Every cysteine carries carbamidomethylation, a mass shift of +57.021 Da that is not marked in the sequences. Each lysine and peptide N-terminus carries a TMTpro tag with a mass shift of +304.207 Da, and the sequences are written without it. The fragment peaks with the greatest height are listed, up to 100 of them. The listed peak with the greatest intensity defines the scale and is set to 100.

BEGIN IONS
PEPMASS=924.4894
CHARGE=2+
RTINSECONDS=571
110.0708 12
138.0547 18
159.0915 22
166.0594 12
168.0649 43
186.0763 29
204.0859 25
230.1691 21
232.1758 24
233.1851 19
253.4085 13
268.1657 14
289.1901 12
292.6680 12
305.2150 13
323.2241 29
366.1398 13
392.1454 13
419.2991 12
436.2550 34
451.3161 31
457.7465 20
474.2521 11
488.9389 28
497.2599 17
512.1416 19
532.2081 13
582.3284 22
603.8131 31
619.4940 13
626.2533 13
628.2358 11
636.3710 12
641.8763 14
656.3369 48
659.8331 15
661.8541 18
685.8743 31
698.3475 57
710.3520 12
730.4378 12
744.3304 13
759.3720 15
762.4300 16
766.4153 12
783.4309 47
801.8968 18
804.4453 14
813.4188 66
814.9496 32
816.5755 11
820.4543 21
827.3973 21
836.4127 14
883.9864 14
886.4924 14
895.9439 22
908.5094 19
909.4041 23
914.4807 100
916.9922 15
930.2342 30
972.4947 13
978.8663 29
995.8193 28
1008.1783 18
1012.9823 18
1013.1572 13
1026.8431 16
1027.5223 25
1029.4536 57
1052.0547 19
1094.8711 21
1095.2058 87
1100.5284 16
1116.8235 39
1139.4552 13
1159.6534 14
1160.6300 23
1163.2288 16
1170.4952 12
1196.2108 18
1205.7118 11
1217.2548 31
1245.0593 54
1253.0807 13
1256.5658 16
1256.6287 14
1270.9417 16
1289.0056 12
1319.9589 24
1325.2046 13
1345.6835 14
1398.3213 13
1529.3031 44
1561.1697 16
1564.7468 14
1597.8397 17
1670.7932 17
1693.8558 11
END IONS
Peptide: MFDELEQEAK
Match confidence: 90%
Runners-up: n/a
Monoisotopic mass: 1846.9632 Da | Intensity explained: 9% | Cleavages seen: 5 of 9 | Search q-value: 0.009 | Taxon: Homo sapiens | Neutral mass: 1846.964 Da | Order not fixed by the main ion series: F2-D3, E6-A9
Fragment ions: 698.35 = b3, 436.26 = b1, 451.32 = y1, 827.40 = b4, 908.51 = y5, 762.43 = y4-NH3, 305.22 = whole tag

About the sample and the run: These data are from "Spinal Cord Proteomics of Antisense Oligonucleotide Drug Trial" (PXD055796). Biological source: Homo sapiens. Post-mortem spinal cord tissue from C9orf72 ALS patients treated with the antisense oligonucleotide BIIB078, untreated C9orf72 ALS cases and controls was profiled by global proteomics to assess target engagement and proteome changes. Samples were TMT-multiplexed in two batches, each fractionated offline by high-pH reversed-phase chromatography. Sample details: run type: fraction series; material: spinal cord tissue; extract: high-pH reversed-phase peptide fraction; fraction: 60. The protein sample was treated with trypsin for digestion. The mass spectrometer used was Orbitrap Astral, with HCD as the fragmentation method.